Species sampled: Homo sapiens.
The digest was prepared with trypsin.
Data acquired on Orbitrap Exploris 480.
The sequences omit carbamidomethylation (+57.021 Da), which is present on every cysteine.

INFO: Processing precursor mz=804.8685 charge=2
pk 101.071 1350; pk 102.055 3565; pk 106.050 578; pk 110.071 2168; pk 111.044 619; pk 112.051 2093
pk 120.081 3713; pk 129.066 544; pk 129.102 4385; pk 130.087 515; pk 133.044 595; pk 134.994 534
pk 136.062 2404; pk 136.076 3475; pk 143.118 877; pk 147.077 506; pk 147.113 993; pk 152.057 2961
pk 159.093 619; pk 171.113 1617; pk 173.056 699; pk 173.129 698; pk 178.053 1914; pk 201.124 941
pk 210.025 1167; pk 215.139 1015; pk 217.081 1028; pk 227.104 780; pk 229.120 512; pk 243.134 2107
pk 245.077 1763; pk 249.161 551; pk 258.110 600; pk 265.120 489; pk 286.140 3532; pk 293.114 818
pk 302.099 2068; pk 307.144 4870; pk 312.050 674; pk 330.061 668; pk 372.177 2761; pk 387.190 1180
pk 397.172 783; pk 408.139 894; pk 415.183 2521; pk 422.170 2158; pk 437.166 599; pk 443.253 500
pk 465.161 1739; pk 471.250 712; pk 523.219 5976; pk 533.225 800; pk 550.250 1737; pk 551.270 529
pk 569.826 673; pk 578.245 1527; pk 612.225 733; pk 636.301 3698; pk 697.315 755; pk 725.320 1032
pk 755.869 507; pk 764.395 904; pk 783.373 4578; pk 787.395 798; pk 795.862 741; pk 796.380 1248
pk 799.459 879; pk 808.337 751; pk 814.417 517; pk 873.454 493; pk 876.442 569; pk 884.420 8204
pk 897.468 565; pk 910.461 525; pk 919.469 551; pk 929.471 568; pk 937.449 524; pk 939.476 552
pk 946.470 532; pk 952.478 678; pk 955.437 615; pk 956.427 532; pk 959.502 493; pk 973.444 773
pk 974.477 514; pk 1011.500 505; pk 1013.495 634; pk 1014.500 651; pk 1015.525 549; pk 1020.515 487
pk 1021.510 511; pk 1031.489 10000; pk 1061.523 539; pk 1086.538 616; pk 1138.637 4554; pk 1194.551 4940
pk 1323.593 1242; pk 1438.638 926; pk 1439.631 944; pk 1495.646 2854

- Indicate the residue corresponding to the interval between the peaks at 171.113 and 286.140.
  The difference is 115.027, which corresponds to aspartate (D), residue mass 115.027.

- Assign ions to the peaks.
  y8 = 1031.489, y7 = 884.420, y4 = 523.219, y9 = 1194.551, y2 = 307.144, y6 = 783.373, y1-H2O = 129.102, Imm-F = 120.081, y5 = 636.301, Imm-E = 102.055, b3 = 286.140, Imm-Y = 136.076, y12 = 1495.646, b4 = 415.183, y3 = 422.170, int GDE = 302.099, int DE = 245.077, int GDEY = 465.161, a5 = 550.250, b2 = 171.113, b5 = 578.245, y10 = 1323.593, a4 = 387.190, b6 = 725.320, int TD = 217.081, int IT = 215.139, y1 = 147.113, int DEY = 408.139, a2 = 143.118, int EY = 293.114, b4-H2O = 397.172, precursor-H2O^2+ = 795.862, int GD = 173.056, Imm-C(cam) = 133.044, y1-NH3 = 130.087, int EY-CO = 265.120

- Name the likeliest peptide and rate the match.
    IGDEYFTFITDCK | 99%